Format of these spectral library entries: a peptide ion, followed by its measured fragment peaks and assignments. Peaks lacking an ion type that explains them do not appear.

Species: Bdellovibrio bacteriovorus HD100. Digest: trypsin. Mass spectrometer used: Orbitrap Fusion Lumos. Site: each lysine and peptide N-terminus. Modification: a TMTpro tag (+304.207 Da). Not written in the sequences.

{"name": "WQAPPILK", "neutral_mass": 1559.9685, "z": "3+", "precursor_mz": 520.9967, "mz": [690.388, 619.351, 564.403, 451.319, 436.300, 774.540, 491.294, 677.487, 183.149, 662.395, 308.198, 305.214, 387.775, 463.298, 211.144, 591.357, 871.595, 421.281], "i": [999, 935, 848, 595, 553, 373, 315, 251, 221, 180, 150, 149, 149, 144, 118, 102, 70, 57], "label": ["b(3)+", "b(2)+", "y(2)+", "y(1)+", "y(5)++", "y(4)+", "b(1)+", "y(3)+", "int PI-CO", "a(3)+", "int PPI", "intact tag", "y(4)++", "a(1)+", "int PI", "a(2)+", "y(5)+", "int PPIL"]}
How sure: 99%

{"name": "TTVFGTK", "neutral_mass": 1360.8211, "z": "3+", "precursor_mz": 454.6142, "mz": [507.309, 120.081, 606.377, 451.320, 296.193, 609.388, 489.299, 578.383, 591.378, 406.262, 552.367, 588.367, 738.446, 305.214, 369.727, 479.314, 756.456, 267.682, 534.356, 753.446, 810.468, 205.097, 276.687, 306.145, 725.450, 378.266], "i": [999, 868, 800, 603, 447, 439, 395, 318, 302, 237, 236, 205, 146, 114, 113, 102, 87, 78, 78, 70, 55, 51, 43, 24, 19, 16], "label": ["b(2)+", "F immonium", "b(3)+", "y(1)+", "y(3)-H2O++", "y(3)+", "b(2)-H2O+", "a(3)+", "y(3)-H2O+", "b(1)+", "y(2)+", "b(3)-H2O+", "y(4)-H2O+", "intact tag", "y(4)-H2O++", "a(2)+", "y(4)+", "y(2)-H2O++", "y(2)-H2O+", "b(4)+", "b(5)+", "int FG", "y(2)++", "int FGT", "a(4)+", "a(1)+"]}
How sure: 99%

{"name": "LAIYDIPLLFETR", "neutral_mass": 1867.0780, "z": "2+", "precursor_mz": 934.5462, "mz": [988.579, 880.509, 489.335, 1450.795, 875.492, 276.166, 418.297, 993.590, 1266.668, 390.301, 1379.752, 305.212], "i": [999, 515, 401, 312, 302, 268, 264, 232, 222, 129, 123, 99], "label": ["y(8)+", "b(5)+", "b(2)+", "y(12)+", "y(7)+", "y(2)+", "b(1)+", "b(6)+", "y(10)+", "a(1)+", "y(11)+", "intact tag"]}
How sure: 99%

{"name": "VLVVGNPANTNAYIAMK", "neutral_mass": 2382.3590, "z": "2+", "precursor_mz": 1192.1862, "mz": [616.434, 517.366, 404.282, 653.397, 886.566, 715.502, 451.319, 582.359, 766.480, 1498.805, 772.523, 929.543, 1497.804, 376.287, 305.214, 1669.867, 858.572, 1184.176, 1215.670, 588.440, 1329.713, 1000.580, 1114.624, 1054.656, 1668.867, 1731.979, 1768.945, 1618.893, 1169.708, 1168.701, 569.264, 687.506, 1183.677, 1037.632, 1481.779, 1767.941, 1480.788, 498.229, 1617.886, 1730.985, 489.371, 1454.825, 1383.778], "i": [999, 961, 950, 713, 709, 664, 523, 449, 320, 285, 257, 245, 243, 239, 177, 151, 139, 118, 117, 112, 99, 98, 87, 87, 78, 78, 71, 65, 64, 63, 61, 60, 60, 52, 46, 45, 41, 41, 40, 40, 39, 38, 32], "label": ["b(3)+", "b(2)+", "b(1)+", "y(3)+", "b(6)+", "b(4)+", "y(1)+", "y(2)+", "y(4)+", "y(11)+ 13C", "b(5)+", "y(5)+", "y(11)+", "a(1)+", "intact tag", "y(13)+ 13C", "a(6)+", "precursor-NH3++ 13C", "y(8)+", "a(3)+", "y(9)+", "y(6)+", "y(7)+", "b(8)+", "y(13)+", "b(14)+ 13C", "y(14)+ 13C", "b(13)+ 13C", "b(9)+ 13C", "b(9)+", "int PANTNA", "a(4)+", "precursor-NH3++", "b(8)-NH3+", "y(11)-NH3+ 13C", "y(14)+", "y(11)-NH3+", "int PANTN", "b(13)+", "b(14)+", "a(2)+", "b(12)+", "b(11)+"]}
How sure: 99%

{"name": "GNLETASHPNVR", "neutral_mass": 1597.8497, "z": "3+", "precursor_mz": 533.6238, "mz": [485.282, 476.278, 589.362, 709.372, 881.457, 718.404, 110.071, 780.409, 622.341, 468.255, 1010.499, 561.368, 977.519, 311.674, 819.451, 959.512, 801.442, 890.489, 175.119, 212.102, 362.236, 448.283, 371.202, 225.098, 355.190, 311.171, 690.412, 872.480, 441.232, 992.492, 864.435, 388.230, 1123.581, 527.618, 274.187, 863.443, 390.707, 691.363, 605.317, 397.182, 763.383, 862.495, 692.348, 663.338, 949.525], "i": [999, 693, 521, 359, 339, 323, 260, 242, 210, 151, 146, 123, 120, 98, 97, 89, 86, 80, 78, 66, 65, 59, 51, 49, 48, 47, 45, 39, 37, 37, 33, 33, 32, 32, 28, 28, 27, 25, 23, 21, 20, 18, 18, 17, 16], "label": ["y(4)+", "b(2)+", "b(3)+", "y(6)+", "y(8)+", "b(4)+", "H immonium", "y(7)+", "y(5)+", "y(4)-NH3+", "y(9)+", "a(3)+", "b(7)+", "y(5)++", "b(5)+", "b(7)-H2O+", "b(5)-H2O+", "b(6)+", "y(1)+", "int PN", "b(1)+", "a(2)+", "y(3)-NH3+", "int SH", "y(6)++", "int PNV", "a(4)+", "b(6)-H2O+", "y(8)++", "y(9)-H2O+", "y(8)-NH3+", "y(3)+", "y(10)+", "precursor-H2O+++", "y(2)+", "y(8)-H2O+", "y(7)++", "y(6)-H2O+", "y(5)-NH3+", "int TASH", "y(7)-NH3+", "a(6)+", "y(6)-NH3+", "b(10)++", "a(7)+"]}
How sure: 99%